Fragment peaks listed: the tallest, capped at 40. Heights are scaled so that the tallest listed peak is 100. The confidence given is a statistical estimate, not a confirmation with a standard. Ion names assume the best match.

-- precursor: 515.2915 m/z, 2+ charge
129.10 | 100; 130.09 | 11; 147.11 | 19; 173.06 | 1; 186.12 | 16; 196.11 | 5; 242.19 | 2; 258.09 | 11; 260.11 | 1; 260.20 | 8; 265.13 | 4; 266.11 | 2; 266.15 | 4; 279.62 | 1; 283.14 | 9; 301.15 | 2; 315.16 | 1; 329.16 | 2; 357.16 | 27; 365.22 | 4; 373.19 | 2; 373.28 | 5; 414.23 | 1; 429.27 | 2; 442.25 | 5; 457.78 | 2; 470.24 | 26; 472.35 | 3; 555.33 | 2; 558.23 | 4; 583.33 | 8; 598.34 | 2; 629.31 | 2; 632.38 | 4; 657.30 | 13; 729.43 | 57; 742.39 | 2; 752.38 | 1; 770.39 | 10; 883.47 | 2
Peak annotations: 147.11 -> y1 | 260.20 -> y2 | 373.28 -> y3 | 472.35 -> y4 | 632.38 -> y5 | 729.43 -> y6 | 365.22 -> y6^2 | 429.27 -> y7^2 | 457.78 -> y8^2 | 173.06 -> b2 | 301.15 -> b3 | 558.23 -> b5 | 279.62 -> b5^2 | 657.30 -> b6 | 770.39 -> b7 | 883.47 -> b8 | 129.10 -> y1-18 | 130.09 -> y1-17 | 242.19 -> y2-18 | 283.14 -> b3-18 | 752.38 -> b7-18 | 629.31 -> a6 | 742.39 -> a7 | 186.12 -> int. GK | 258.09 -> int. PC[+57.0215] | 260.11 -> int. C[+57.0215]V | 357.16 -> int. PC[+57.0215]V | 373.19 -> int. C[+57.0215]VI | 470.24 -> int. PC[+57.0215]VI | 583.33 -> int. PC[+57.0215]VII
Candidate: DGKPC[+57.0215]VIIK
P(correct): 99%
Chemical formula: C45H80N12O13S
Calculated mass: 1028.5689 Da
Matched intensity: 93%
Bonds covered: 8 of 8
Protein match: Sodium/potassium-transporting ATPase subunit beta (ATP1B1, G3MWR4)
Protein's organism: Bos taurus
Neutral mass: 1028.568 Da
Stretches of unproven order: none

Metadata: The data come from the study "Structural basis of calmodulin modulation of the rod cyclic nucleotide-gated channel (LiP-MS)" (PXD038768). Sampled organism(s): Bos taurus. Limited proteolysis coupled to mass spectrometry (LiP-MS) was used to map structural changes in the rod cyclic nucleotide-gated channel when it binds calmodulin, directly in native bovine rod outer segment membranes. Membrane suspensions were incubated with increasing amounts of calmodulin (0-3 ug) and briefly digested with proteinase K (LiP), or mock-treated with water as trypsin-only controls, in quadruplicates. Sample conditions: material: rod outer segment membranes. Protein cleavage by trypsin. Which instrument and fragmentation? Orbitrap Exploris 480 and HCD.